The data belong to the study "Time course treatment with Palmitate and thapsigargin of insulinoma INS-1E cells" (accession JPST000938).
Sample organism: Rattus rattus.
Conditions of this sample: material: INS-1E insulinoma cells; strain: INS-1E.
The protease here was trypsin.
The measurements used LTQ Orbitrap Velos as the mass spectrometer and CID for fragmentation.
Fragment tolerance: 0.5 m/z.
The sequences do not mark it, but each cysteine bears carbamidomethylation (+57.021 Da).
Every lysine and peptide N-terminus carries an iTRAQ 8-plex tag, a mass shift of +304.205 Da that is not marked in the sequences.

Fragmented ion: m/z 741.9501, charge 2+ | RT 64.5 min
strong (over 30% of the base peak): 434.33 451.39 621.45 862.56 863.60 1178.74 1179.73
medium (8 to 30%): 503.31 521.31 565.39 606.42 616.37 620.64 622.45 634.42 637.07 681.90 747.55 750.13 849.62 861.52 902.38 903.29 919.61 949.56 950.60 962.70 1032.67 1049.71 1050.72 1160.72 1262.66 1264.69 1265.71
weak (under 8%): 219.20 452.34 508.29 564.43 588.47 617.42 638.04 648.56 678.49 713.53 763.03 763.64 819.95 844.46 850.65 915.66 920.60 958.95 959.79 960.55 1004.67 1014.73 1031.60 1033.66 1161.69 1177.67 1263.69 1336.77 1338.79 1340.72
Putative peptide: ESILDGLK
Match probability: 0.80
Other contenders: ESLIDGIK (prob. 0.20)
Identified fragments for the leading candidate:
ion	m/z
b5	862.56
y3	621.45
b5 iso1	863.60
y1	451.39
b1	434.33
y7	1049.71
y5	849.62
b7	1032.67
b3	634.42
y7 iso1	1050.72
y3 iso1	622.45
b3-H2O	616.37
b2	521.31
b4	747.55
b2-H2O	503.31
y6	962.70
a3	606.42
b6	919.61
b7 iso1	1033.66
y2	564.43
y5 iso1	850.65
b5-H2O	844.46
a7	1004.67
y1 iso1	452.34
b7-H2O	1014.73
b6 iso1	920.60